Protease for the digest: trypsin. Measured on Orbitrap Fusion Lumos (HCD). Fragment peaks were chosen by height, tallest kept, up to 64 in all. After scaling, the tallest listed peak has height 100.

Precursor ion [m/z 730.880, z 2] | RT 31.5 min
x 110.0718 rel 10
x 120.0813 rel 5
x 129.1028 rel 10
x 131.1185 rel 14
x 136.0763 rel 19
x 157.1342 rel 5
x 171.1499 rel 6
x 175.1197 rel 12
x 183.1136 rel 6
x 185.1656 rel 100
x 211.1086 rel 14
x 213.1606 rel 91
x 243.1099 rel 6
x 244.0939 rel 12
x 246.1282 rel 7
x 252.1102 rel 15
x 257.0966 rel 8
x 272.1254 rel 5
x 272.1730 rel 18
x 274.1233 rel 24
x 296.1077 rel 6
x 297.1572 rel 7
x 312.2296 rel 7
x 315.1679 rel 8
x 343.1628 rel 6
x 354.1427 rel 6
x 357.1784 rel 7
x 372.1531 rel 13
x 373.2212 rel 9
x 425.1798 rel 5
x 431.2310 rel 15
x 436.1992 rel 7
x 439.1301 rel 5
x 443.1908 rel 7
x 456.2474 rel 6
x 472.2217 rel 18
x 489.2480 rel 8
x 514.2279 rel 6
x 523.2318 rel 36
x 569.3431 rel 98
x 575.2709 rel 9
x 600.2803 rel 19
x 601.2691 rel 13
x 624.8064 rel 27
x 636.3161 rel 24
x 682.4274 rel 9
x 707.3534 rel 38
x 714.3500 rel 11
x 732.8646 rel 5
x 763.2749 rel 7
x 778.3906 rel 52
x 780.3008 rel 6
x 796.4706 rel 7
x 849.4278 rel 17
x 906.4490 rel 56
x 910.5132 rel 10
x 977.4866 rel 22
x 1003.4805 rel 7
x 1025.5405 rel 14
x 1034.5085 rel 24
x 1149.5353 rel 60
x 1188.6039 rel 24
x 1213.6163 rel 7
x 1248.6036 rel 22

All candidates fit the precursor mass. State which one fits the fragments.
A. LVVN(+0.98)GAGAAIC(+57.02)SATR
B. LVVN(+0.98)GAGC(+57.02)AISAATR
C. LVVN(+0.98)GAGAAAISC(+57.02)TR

C, peptide LVVN(+0.98)GAGAAAISC(+57.02)TR. b and y ions that find a matching peak: 14 for A, 12 for B and 17 for C.

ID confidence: 99%
Annotation: {"y1": 175.1197, "a2": 185.1656, "b2": 213.1606, "int(N(+0.98)GA)": 244.0939, "int(VN(+0.98)G)": 272.1254, "b3": 312.2296, "int(VN(+0.98)GA)": 343.1628, "y3": 436.1992, "y10^2": 489.2480, "y4": 523.2318, "y12^2": 575.2709, "y13^2": 624.8064, "y5": 636.3161, "y6": 707.3534, "y7": 778.3906, "y8": 849.4278, "y9": 906.4490, "y10": 977.4866, "y11": 1034.5085, "y12": 1149.5353, "y13": 1248.6036}